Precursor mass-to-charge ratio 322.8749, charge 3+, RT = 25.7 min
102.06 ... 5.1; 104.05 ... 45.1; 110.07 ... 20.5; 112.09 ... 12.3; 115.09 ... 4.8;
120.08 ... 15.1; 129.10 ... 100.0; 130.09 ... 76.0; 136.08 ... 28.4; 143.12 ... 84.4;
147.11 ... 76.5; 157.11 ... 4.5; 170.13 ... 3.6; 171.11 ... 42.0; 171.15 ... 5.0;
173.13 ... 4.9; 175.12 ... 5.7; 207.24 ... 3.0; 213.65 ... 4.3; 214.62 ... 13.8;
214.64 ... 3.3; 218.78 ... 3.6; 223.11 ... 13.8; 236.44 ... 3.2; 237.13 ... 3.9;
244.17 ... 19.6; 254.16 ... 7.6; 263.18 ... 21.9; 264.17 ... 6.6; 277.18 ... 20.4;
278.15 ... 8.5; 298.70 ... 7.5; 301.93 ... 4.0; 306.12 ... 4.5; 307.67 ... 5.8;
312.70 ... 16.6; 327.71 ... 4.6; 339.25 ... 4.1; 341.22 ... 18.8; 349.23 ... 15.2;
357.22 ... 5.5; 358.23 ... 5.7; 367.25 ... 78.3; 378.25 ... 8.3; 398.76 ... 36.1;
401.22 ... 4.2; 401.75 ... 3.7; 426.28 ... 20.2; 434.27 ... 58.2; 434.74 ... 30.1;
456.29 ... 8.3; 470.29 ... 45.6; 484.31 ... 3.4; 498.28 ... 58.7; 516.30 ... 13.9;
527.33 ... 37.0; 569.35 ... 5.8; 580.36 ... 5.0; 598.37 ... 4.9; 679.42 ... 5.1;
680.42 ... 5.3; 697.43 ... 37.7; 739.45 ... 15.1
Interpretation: VAVVRTPPK (99%)
Modifications: none
Chemical formula: C44H79N13O11
Calculated monoisotopic mass: 965.6022 Da
Share of listed intensity explained: 52%
Source protein: Microtubule-associated protein tau (Mapt, P10637)
Location: 518-526
Protein's organism: Mus musculus
Residues whose order the peaks leave open: none
Fragment ions: 112.09 immonium R-NH3, 129.10 y1-H2O+, 130.09 y1-NH3+, 143.12 a2+, 147.11 y1+, 171.11 b2+, 244.17 y2+, 263.18 b5++, 341.22 y3+, 349.23 y6++, 398.76 y7++, 401.75 b8-H2O++, 426.28 int AVVR, 434.27 y8++, 456.29 int VVRT, 580.36 y5-H2O+, 598.37 y5+, 679.42 y6-H2O+, 680.42 y6-NH3+, 697.43 y6+

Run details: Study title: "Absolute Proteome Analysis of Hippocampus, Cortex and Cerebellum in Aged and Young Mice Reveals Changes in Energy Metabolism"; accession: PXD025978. Taxonomy: Mus musculus. Sample conditions: strain: C57BL/10J; extract: SDS lysate, MED FASP LysC and trypsin digest. Enzyme used for proteolysis: trypsin. Spectra from Q Exactive HF, fragmentation method HCD.